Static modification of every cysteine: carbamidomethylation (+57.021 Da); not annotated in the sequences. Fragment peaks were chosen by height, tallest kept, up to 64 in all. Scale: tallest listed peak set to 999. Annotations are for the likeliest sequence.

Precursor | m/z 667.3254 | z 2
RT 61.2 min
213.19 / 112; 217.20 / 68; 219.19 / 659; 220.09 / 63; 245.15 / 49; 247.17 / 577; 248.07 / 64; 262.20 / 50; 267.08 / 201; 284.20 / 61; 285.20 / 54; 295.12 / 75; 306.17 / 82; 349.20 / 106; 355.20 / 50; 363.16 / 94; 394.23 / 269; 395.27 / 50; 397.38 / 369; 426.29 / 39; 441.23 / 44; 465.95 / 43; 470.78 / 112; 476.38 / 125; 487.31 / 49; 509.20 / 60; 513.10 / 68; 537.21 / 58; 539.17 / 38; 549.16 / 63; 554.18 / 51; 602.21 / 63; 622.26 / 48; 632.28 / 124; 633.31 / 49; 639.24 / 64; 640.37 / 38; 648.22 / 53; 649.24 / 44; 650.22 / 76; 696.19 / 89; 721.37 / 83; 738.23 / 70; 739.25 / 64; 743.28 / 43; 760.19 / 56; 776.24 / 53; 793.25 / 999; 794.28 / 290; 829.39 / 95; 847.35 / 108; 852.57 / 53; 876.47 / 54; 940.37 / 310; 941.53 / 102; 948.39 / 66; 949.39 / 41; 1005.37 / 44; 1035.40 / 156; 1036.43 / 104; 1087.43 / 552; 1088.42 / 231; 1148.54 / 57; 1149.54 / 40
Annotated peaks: 306.17 (y2 +MR), 549.16 (y4 +NE), 696.19 (y5 +F), 793.25 (y6 +P), 397.38 (y6 2+), 940.37 (y7 +F), 470.78 (y7 2+), 1087.43 (y8 +F), 247.17 (b2 +FV), 394.23 (b3 +F), 776.24 (y6-NH3), 219.19 (a2), 513.10 (a4), 395.27 (b3 M+1), 794.28 (y6 M+1), 941.53 (y7 M+1), 1088.42 (y8 M+1)
Peptide candidates:
- FVFFPFNEMR	99%
Modified residues: none
Theoretical neutral mass: 1332.6325 Da
Precursor error: +2.8 ppm
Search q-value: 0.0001
Species: Bacillus subtilis

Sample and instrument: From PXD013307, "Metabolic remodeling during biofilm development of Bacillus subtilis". The sample derives from Bacillus subtilis subsp. subtilis NCIB 3610 = ATCC 6051 = DSM 10. Conditions of this sample: strain: NCIB 3610; material: pellicle biofilm cells; time: 28 h. The enzyme used for digestion was trypsin. Which fragmentation method? HCD. Fragments were measured at unit resolution, so match them within 0.5 m/z.